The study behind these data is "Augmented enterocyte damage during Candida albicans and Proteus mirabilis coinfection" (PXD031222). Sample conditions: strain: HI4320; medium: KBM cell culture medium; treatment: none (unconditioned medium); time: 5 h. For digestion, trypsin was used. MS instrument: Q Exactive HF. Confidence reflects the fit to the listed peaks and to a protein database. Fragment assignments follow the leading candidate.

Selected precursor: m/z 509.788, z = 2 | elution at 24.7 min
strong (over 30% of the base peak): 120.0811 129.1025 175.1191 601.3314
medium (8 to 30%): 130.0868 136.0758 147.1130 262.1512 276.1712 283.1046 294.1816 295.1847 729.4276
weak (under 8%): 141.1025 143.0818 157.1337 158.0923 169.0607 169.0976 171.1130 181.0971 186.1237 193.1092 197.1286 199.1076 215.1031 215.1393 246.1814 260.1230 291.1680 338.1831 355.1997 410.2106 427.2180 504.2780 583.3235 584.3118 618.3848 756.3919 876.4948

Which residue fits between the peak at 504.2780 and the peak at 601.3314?
For a gap of 97.0534, the match is proline (P), with residue mass 97.0528.

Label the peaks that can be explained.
{"175.1191": "y1 +R", "504.2780": "y4 +TLD", "601.3314": "y5 +P", "876.4948": "y7 +FK", "143.0818": "b2 +AA", "729.4276": "b7", "158.0923": "y1-NH3", "583.3235": "y5-H2O", "171.1130": "int. PT-CO", "181.0971": "int. PT-H2O", "197.1286": "int. TL-H2O", "199.1076": "int. PT", "215.1393": "int. TL", "276.1712": "int. FK", "427.2180": "int. PTLD", "120.0811": "imm. F"}

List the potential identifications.
AAFKPTLDR, very strong

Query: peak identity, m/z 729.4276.
mz=729.4276; ion=b7; description=the first 7 residues (AAFKPTL), charge 1+

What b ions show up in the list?
b2 and b7.

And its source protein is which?
6-carboxy-5,6,7,8-tetrahydropterin synthase (PMI2251, B4F236, Proteus mirabilis), residues 59 to 67.